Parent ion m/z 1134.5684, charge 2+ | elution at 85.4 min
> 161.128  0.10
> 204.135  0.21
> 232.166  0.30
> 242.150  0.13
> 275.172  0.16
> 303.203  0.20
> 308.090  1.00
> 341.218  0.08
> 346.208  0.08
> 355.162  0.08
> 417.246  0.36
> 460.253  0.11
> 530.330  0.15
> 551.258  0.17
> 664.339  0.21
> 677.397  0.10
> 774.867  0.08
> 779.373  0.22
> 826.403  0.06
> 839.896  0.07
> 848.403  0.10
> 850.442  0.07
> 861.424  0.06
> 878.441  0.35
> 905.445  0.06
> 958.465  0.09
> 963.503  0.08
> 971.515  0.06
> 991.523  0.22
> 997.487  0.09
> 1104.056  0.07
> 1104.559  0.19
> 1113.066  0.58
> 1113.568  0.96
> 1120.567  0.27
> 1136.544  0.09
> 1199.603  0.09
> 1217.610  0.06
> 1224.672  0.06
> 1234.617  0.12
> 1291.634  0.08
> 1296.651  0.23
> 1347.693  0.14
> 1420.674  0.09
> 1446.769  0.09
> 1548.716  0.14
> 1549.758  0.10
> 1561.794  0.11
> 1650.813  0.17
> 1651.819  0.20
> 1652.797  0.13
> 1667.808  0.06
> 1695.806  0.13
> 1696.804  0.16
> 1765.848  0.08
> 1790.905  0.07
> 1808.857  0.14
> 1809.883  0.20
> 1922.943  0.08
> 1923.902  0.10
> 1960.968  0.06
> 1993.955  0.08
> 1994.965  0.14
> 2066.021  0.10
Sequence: LQVYNPEQPLQSSGFAFQSK 90%
Modified residues: none
Precursor error: +0.0 ppm
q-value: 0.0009
Taxon: Ixodes scapularis
Observed mass: 2267.122 Da
Annotation:
> 161.128  0.10 (unassigned)
> 204.135  0.21 (unassigned)
> 232.166  0.30 (unassigned)
> 242.150  0.13 (b2)
> 275.172  0.16 (unassigned)
> 303.203  0.20 (unassigned)
> 308.090  1.00 (unassigned)
> 341.218  0.08 (b3)
> 346.208  0.08 (unassigned)
> 355.162  0.08 (unassigned)
> 417.246  0.36 (unassigned)
> 460.253  0.11 (unassigned)
> 530.330  0.15 (unassigned)
> 551.258  0.17 (unassigned)
> 664.339  0.21 (unassigned)
> 677.397  0.10 (unassigned)
> 774.867  0.08 (unassigned)
> 779.373  0.22 (unassigned)
> 826.403  0.06 (b7-18)
> 839.896  0.07 (unassigned)
> 848.403  0.10 (unassigned)
> 850.442  0.07 (unassigned)
> 861.424  0.06 (unassigned)
> 878.441  0.35 (unassigned)
> 905.445  0.06 (unassigned)
> 958.465  0.09 (y9)
> 963.503  0.08 (unassigned)
> 971.515  0.06 (unassigned)
> 991.523  0.22 (unassigned)
> 997.487  0.09 (unassigned)
> 1104.056  0.07 (unassigned)
> 1104.559  0.19 (unassigned)
> 1113.066  0.58 (unassigned)
> 1113.568  0.96 (unassigned)
> 1120.567  0.27 (unassigned)
> 1136.544  0.09 (unassigned)
> 1199.603  0.09 (y11)
> 1217.610  0.06 (unassigned)
> 1224.672  0.06 (unassigned)
> 1234.617  0.12 (unassigned)
> 1291.634  0.08 (unassigned)
> 1296.651  0.23 (y12)
> 1347.693  0.14 (unassigned)
> 1420.674  0.09 (unassigned)
> 1446.769  0.09 (unassigned)
> 1548.716  0.14 (unassigned)
> 1549.758  0.10 (unassigned)
> 1561.794  0.11 (unassigned)
> 1650.813  0.17 (y15)
> 1651.819  0.20 (y15+i)
> 1652.797  0.13 (unassigned)
> 1667.808  0.06 (unassigned)
> 1695.806  0.13 (unassigned)
> 1696.804  0.16 (unassigned)
> 1765.848  0.08 (unassigned)
> 1790.905  0.07 (unassigned)
> 1808.857  0.14 (unassigned)
> 1809.883  0.20 (unassigned)
> 1922.943  0.08 (unassigned)
> 1923.902  0.10 (unassigned)
> 1960.968  0.06 (unassigned)
> 1993.955  0.08 (unassigned)
> 1994.965  0.14 (unassigned)
> 2066.021  0.10 (unassigned)

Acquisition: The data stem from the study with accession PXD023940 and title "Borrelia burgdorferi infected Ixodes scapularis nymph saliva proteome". Conditions of this sample: organism: Ixodes scapularis; material: saliva. The protease used was trypsin. Acquisition was done on Q Exactive.